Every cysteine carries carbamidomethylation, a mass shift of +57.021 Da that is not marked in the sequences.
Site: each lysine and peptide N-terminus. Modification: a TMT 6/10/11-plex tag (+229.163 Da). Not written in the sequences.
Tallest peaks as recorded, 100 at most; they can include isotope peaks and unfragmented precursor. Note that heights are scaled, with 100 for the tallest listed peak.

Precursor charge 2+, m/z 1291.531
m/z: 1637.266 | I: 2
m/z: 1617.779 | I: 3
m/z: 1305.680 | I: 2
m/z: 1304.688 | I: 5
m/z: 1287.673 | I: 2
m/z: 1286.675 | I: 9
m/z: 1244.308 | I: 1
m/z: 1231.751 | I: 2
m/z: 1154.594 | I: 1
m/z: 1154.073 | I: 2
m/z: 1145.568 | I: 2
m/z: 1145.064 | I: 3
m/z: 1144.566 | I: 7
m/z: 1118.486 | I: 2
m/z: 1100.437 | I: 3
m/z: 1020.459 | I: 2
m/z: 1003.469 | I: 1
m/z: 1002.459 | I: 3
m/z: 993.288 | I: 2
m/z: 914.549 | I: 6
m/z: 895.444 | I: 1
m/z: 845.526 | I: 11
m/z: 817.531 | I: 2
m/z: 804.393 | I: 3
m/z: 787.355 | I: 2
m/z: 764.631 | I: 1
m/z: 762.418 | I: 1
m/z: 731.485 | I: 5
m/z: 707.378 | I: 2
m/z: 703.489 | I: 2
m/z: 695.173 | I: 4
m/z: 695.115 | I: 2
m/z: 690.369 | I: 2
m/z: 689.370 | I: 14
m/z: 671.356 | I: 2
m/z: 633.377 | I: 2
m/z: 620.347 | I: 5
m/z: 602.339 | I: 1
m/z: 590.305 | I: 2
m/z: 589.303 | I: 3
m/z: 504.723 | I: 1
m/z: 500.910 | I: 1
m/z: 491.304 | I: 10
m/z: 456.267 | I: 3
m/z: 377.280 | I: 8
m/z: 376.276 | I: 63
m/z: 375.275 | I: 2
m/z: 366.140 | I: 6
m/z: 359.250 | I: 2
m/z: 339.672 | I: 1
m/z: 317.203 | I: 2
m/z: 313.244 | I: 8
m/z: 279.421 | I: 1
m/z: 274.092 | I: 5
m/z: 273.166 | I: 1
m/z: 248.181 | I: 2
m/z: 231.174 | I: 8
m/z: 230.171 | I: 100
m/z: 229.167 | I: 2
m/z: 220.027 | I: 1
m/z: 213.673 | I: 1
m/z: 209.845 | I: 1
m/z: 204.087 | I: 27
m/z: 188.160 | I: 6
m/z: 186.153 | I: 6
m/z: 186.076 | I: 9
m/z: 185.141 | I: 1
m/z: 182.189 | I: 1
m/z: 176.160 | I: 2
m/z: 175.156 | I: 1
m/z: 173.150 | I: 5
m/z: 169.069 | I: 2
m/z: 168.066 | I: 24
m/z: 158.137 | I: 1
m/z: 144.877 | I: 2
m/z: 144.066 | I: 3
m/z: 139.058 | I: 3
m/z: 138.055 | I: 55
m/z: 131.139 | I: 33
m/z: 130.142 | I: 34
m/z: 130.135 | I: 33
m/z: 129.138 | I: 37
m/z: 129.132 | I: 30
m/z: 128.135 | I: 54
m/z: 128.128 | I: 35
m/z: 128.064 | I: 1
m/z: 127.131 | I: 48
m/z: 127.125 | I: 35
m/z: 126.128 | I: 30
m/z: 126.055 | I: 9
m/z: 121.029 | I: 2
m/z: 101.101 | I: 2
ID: SGKNS[Phospho]QEDS[Phospho]EDS[Phospho]EDK
Assignment confidence: 99%
Other possibilities: none
Formula: C86[13C]12H162N22[15N]3O49P3; Calculated mass: 2581.0480 Da; Matched intensity: 71%; Protein: Nuclear ubiquitous casein and cyclin-dependent kinase substrate 1 (NUCKS1, Q9H1E3); Residues: 50-64; Organism: Homo sapiens; Measured neutral mass: 2581.047 Da; Order taken from the database: G2-K3, S5-S12
Interpreted peaks: 376.276 [y1] | 491.304 [y2] | 620.347 [y3] | 317.203 [b1] | 731.485 [b3] | 845.526 [b4] | 359.250 [y1-NH3] | 602.339 [y3-H2O] | 689.370 [y4-H3PO4] | 804.393 [y5-H3PO4] | 1100.437 [y7-H3PO4] | 914.549 [b5-H3PO4] | 1286.675 [b8-H3PO4] | 703.489 [a3] | 817.531 [a4] | 230.171 [intact tag] | 126.128 [reporter ion] | 127.125 [reporter ion] | 127.131 [reporter ion] | 128.128 [reporter ion] | 128.135 [reporter ion] | 129.132 [reporter ion] | 129.138 [reporter ion] | 130.135 [reporter ion] | 130.142 [reporter ion] | 131.139 [reporter ion] | 231.174 [intact tag M+1] | 377.280 [y1 M+1] | 690.369 [y4-H3PO4 M+1] | 1287.673 [b8-H3PO4 M+1]

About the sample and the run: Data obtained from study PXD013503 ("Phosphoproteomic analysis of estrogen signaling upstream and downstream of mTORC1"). The sample derives from Homo sapiens. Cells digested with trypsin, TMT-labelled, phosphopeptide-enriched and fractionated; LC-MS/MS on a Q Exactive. The sample: strain: MCF-7; material: cells; mixed conditions: estrogen; estrogen plus rapamycin. These spectra were measured on Q Exactive.